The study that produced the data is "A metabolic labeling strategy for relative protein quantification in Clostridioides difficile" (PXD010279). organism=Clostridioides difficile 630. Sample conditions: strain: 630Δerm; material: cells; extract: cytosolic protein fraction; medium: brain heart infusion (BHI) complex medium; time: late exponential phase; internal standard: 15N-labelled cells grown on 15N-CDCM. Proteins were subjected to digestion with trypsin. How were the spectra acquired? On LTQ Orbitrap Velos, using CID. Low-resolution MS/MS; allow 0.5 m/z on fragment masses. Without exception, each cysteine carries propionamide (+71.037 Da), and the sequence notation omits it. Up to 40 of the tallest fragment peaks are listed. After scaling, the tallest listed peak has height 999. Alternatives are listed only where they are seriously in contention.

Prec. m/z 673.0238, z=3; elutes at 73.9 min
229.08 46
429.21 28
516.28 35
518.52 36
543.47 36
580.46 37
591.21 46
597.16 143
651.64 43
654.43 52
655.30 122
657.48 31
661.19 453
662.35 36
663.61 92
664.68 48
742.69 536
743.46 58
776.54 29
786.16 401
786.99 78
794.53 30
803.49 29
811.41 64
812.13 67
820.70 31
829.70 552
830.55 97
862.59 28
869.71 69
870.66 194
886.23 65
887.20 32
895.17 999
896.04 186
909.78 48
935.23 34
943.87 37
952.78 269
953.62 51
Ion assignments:
ion	m/z
y5+	661.19
y6+ +D	776.54
y9++ +NLR	580.46
y12++ +PNI	742.69
y13++ +S	786.16
y14++ +S	829.70
y15++ +M	895.17
y15+++	597.16
y16++ +D	952.78
b2+ +ID	229.08
b10++	543.47
b4-H2O+	429.21
b5-H2O+	516.28
y5+ 13C	662.35
Top candidate: IDMSSPNINLRDPIIYR
P(correct): 0.99
Elemental formula: C88H145N25O27S
Matched intensity: 68%
Backbone bonds with an ion: 9 of 16
Source protein: Glutamine--tRNA ligase (glnS, Q188C8)
Residues: 175-191
Species: Clostridioides difficile
Residues the ladder does not order: P6-I8, N9-L10, P13-R17